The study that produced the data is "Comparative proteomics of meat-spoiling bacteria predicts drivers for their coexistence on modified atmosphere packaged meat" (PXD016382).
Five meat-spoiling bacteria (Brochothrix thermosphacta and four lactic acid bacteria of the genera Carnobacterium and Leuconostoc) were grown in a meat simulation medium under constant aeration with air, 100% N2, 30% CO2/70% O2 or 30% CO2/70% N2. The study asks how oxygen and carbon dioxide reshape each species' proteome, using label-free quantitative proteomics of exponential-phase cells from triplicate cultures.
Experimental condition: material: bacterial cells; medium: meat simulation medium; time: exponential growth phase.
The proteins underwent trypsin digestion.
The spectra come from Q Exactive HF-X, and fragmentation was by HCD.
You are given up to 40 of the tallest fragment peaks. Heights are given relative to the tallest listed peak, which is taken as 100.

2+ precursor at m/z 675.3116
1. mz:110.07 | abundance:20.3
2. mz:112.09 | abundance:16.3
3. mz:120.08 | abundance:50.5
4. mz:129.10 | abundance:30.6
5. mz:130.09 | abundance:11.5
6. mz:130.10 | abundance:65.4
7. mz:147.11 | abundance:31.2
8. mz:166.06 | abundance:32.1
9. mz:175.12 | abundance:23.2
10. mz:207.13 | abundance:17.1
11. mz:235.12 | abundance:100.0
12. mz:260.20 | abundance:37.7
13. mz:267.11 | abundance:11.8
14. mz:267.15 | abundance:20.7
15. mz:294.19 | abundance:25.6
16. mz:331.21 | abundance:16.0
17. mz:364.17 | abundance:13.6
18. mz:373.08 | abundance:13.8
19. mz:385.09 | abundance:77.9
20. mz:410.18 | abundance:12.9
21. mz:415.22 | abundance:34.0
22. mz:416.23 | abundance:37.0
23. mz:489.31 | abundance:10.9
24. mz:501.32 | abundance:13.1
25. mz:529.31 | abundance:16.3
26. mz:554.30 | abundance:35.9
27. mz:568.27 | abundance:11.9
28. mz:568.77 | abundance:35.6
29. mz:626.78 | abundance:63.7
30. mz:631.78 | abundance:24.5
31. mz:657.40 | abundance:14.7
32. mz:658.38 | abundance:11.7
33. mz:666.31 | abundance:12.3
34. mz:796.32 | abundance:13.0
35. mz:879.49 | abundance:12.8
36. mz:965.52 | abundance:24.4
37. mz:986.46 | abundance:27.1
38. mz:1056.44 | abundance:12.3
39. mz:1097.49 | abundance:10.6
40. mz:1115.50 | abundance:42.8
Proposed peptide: PHESDETPYFK (confidence 99%)
Monoisotopic mass: 1348.5935 Da; Mass error: +11.2 ppm; Intensity explained: 48%; Backbone bonds with an ion: 6 of 10; Peptide ends: one end was not made by the enzyme; Order not fixed by the main ion series: S4-T7, P8-Y9
Assigned peaks: 235.12 -> b_2; 626.78 -> y_10²⁺; 120.08 -> immonium F; 1115.50 -> y_9; 554.30 -> y_4; 147.11 -> y_1; 129.10 -> y_1-H2O; 986.46 -> y_8; 294.19 -> y_2; 110.07 -> immonium H; 207.13 -> a_2; 364.17 -> b_3; 796.32 -> b_7; 666.31 -> parent-H2O²⁺; 1056.44 -> b_9; 267.11 -> int HE; 130.09 -> y_1-NH3; 1097.49 -> y_9-H2O